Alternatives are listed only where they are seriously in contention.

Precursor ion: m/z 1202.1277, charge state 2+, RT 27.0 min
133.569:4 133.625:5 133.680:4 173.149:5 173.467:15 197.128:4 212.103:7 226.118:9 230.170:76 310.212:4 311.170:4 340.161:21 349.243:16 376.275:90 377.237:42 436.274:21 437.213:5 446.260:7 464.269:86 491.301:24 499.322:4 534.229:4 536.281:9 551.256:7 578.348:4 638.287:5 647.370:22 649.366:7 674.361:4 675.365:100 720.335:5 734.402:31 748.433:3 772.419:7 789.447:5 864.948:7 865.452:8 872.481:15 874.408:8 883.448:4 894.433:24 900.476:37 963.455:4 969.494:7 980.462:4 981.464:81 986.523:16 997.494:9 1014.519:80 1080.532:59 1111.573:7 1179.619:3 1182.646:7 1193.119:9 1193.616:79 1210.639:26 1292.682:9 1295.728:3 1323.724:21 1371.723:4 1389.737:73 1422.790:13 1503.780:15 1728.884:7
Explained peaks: y1 at 376.275, y2 at 491.301, y4 at 734.402, y5 at 894.433, y6 at 981.464, y7 at 1080.532, y8 at 1193.616, y9 at 1292.682, y10 at 1389.737, y11 at 1503.780, y13 at 1728.884, y13++ at 864.948, b1 at 377.237, b2 at 464.269, b4 at 675.365, b5 at 772.419, b6 at 900.476, b7 at 1014.519, b8 at 1111.573, b9 at 1210.639, b10 at 1323.724, b11 at 1422.790, y6-H2O at 963.455, y10-H2O at 1371.723, b2-H2O at 446.260, b6-NH3 at 883.448, b7-NH3 at 997.494, a1 at 349.243, a2 at 436.274, a4 at 647.370, a6 at 872.481, a7 at 986.523, a9 at 1182.646, a10 at 1295.728, p-H2O++ at 1193.119, int PV at 197.128, int PN at 212.103, int PQ at 226.118, int PVI at 310.212, int NPV at 311.170, int NPQ at 340.161, int PNPQ at 437.213, int PQNPV at 536.281, int PNPQN at 551.256, int PQNPVI at 649.366, cleaved tag at 230.170, y13++ 13C at 865.452
Candidate: [TMT6plex]-FSPNPQNPVIVSC[Carbamidomethyl]GWDK[TMT6plex] (99%)
Modified residues: a TMT 6/10/11-plex tag on the N-terminus, carbamidomethylation on C13 and a TMT 6/10/11-plex tag on K17; Molecular formula: C103[13C]8H169N25[15N]2O30S; Calculated mass: 2402.2458 Da; Mass error: -2.1 ppm; Explained intensity: 93%; Bond coverage: 14 of 16; Protein: Putative guanine nucleotide-binding protein (CTHT_0047160, G0S9U0); Position in protein: 156-172; Residues whose order the peaks leave open: P3-N4, G14-W15

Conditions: This one is from Thermochaetoides thermophila. Sample details: strain: CGMCC 3.17990; material: mycelium; medium: CCM medium; time: 3 days growth; temperature: 30, 50 and 55 °C mixed in one TMT set; fraction: 15. The digesting enzyme was trypsin. Precursors were fragmented using HCD; instrument: Q Exactive Plus.